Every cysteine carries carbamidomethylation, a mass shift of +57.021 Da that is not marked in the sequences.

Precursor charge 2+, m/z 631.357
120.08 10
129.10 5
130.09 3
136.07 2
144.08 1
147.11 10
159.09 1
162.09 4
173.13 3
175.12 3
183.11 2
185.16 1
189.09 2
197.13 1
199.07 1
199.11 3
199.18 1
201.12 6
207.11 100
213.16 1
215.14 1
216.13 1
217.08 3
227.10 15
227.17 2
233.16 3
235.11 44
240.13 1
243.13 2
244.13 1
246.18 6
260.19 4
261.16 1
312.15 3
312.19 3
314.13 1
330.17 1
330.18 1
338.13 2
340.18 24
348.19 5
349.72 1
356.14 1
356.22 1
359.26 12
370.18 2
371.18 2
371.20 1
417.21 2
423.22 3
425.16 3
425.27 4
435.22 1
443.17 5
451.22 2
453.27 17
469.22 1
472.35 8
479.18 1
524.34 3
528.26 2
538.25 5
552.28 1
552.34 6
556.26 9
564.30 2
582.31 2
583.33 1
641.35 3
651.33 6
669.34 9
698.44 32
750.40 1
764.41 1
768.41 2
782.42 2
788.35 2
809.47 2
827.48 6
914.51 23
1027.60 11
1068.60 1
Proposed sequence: SFLSEPEILVK
P(correct): 0.99
Elemental formula: C59H96N12O18
Calculated mass: 1260.6966 Da
Intensity explained: 81%
Cleavages seen: 8 of 10
Organism: Homo sapiens
Precursor neutral mass: 1260.699 Da
Marked peaks: {"207.11": "a2+", "235.11": "b2+", "698.44": "y6+", "340.18": "internal PEI", "914.51": "y8+", "453.27": "internal PEIL", "227.10": "internal EP", "359.26": "y3+", "1027.60": "y9+", "147.11": "y1+", "120.08": "imm. F", "472.35": "y4+", "246.18": "y2+", "552.34": "internal PEILV", "827.48": "y7+", "201.12": "internal LS", "348.19": "b3+", "443.17": "internal SEPE", "129.10": "y1-H2O+", "173.13": "internal LS-CO", "312.15": "internal LSE-H2O", "130.09": "y1-NH3+", "233.16": "internal FL-CO", "199.11": "internal EP-CO", "217.08": "internal SE", "417.21": "b4-H2O+", "338.13": "internal EPE-H2O", "809.47": "y7-H2O+", "183.11": "internal LS-H2O", "227.17": "internal IL", "243.13": "internal EI", "189.09": "internal SE-CO", "330.18": "b3-H2O+", "349.72": "y6++", "356.14": "internal EPE", "215.14": "internal EI-CO", "199.07": "internal SE-H2O", "261.16": "internal FL", "330.17": "internal LSE", "185.16": "internal LV-CO", "435.22": "b4+", "199.18": "internal IL-CO", "469.22": "internal EPEI", "356.22": "internal EIL", "213.16": "internal LV", "314.13": "internal SEP"}

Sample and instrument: The biological material was derived from Homo sapiens. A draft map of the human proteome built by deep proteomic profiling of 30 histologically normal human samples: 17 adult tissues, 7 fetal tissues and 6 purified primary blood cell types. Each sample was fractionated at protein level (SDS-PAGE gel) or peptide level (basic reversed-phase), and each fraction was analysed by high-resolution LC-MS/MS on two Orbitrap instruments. Conditions of this sample: clinical group: histologically normal; time: adult; material: monocytes; extract: basic reversed-phase peptide fractionation; method: basic reversed-phase fractionation, LTQ Orbitrap Elite; fraction: 14. Fragmentation method: HCD.